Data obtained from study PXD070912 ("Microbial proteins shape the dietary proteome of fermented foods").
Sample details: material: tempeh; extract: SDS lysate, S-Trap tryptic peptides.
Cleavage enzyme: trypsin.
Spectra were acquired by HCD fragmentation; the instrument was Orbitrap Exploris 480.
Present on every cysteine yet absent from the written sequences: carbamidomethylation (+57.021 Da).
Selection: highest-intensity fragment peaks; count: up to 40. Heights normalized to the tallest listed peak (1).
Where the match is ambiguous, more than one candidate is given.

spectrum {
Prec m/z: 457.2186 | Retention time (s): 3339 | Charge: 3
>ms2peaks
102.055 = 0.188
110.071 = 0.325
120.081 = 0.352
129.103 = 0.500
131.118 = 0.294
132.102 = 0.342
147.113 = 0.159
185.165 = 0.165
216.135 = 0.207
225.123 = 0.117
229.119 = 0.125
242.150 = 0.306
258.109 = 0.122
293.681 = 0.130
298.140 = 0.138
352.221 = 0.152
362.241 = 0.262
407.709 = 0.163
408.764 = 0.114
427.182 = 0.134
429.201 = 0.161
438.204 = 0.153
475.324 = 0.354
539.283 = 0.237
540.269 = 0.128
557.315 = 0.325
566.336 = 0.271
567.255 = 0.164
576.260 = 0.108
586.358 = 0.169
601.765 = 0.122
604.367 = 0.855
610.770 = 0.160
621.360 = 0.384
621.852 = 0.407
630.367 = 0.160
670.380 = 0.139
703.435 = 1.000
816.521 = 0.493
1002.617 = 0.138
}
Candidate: ETHELGAHFESL (prob. 55%)
Observed mass: 1368.634 Da
Interpreted peaks:
132.102 y1
438.204 b8++
576.260 b10++
429.201 b8-H2O++
567.255 b10-H2O++
610.770 b11-H2O++
102.055 a1
110.071 immonium H
120.081 immonium F